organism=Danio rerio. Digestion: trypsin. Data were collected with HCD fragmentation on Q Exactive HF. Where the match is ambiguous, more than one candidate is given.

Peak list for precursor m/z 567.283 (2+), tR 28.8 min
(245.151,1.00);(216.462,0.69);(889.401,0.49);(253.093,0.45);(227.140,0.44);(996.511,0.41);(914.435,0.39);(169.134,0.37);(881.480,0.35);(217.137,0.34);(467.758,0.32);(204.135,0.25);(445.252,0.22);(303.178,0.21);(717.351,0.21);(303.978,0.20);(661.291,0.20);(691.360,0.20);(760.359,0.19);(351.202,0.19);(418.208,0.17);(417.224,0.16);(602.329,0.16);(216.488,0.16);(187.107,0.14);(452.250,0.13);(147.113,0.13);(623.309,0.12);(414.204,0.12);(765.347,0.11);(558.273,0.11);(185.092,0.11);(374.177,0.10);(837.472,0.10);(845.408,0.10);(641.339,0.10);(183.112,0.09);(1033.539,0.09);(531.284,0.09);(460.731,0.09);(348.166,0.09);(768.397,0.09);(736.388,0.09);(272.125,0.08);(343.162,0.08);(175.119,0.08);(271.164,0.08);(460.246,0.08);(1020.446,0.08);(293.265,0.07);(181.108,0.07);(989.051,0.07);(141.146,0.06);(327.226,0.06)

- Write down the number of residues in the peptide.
  10 residues in total.

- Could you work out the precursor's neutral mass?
  (m/z − 1.00728) × 2 = 1132.551 Da.

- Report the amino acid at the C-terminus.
  Lysine (K)

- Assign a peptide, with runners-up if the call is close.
  HDLTSQTFGK, very high, 99%

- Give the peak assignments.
  y1 = 147.113, y2-NH3 = 187.107, y2 = 204.135, b2 = 253.093, b3-H2O = 348.166, y3 = 351.202, y4 = 452.250, p-H2O++ = 558.273, b7-H2O = 765.347, y7 = 768.397, y8 = 881.480, y9 = 996.511

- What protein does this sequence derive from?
  ATPase H+ transporting accessory protein 1a precursor (atp6ap1a, F1R9A7), residues 275 to 284.

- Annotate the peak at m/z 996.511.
  m/z 996.511 is identified as y9, representing the last 9 residues (DLTSQTFGK), charge 1+.

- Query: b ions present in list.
  b2.

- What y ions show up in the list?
  y1, y2, y3, y4, y7, y8 and y9.